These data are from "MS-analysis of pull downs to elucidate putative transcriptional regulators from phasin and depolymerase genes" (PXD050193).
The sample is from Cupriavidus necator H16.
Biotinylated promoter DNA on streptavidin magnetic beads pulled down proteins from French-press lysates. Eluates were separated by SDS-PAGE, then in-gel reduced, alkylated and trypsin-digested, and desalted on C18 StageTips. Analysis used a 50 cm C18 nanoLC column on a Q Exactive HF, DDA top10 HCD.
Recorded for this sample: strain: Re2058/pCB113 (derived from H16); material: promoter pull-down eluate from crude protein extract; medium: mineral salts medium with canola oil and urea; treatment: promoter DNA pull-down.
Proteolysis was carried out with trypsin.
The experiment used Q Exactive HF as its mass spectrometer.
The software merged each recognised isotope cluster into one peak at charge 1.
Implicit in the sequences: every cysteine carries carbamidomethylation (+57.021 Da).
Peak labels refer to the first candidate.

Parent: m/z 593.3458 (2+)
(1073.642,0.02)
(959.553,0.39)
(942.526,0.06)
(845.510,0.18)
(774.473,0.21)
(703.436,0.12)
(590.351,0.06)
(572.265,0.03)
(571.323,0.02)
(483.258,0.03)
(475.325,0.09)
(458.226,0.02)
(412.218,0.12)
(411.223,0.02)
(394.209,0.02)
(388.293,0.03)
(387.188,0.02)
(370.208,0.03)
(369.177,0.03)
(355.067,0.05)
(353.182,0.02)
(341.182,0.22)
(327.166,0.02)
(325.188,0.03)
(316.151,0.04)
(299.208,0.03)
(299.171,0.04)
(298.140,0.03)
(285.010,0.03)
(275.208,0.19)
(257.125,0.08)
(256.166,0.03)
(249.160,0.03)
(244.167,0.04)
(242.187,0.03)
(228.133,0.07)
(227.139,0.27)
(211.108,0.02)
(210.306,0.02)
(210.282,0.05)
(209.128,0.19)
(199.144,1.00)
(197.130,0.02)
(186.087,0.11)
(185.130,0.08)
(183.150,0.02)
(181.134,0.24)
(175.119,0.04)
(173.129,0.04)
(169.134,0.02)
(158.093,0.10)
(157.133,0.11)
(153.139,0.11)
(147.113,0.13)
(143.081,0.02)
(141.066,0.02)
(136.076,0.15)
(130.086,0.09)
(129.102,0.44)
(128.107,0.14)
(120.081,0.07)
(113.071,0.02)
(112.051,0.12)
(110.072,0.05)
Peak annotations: {"129.102": "y1-H2O", "130.086": "y1-NH3", "143.081": "internal AA", "147.113": "y1", "157.133": "internal AL-CO", "158.093": "internal NA-CO", "185.130": "internal AL", "186.087": "internal NA", "199.144": "a2", "209.128": "b2-H2O", "227.139": "b2", "228.133": "internal LN", "242.187": "internal IK", "256.166": "internal AAL", "257.125": "internal NAA", "275.208": "y2", "298.140": "internal LDS-H2O", "299.171": "internal LNA", "316.151": "internal LDS", "341.182": "b3", "370.208": "internal LNAA", "387.188": "internal ALDS", "388.293": "y3", "394.209": "b4-H2O", "412.218": "b4", "475.325": "y4", "483.258": "b5", "590.351": "y5", "703.436": "y6", "774.473": "y7", "845.510": "y8", "942.526": "y9-NH3", "959.553": "y9"}
Putative peptide: [Acetyl]-ALNAALDSIKK, 80%
Measured neutral mass: 1184.677 Da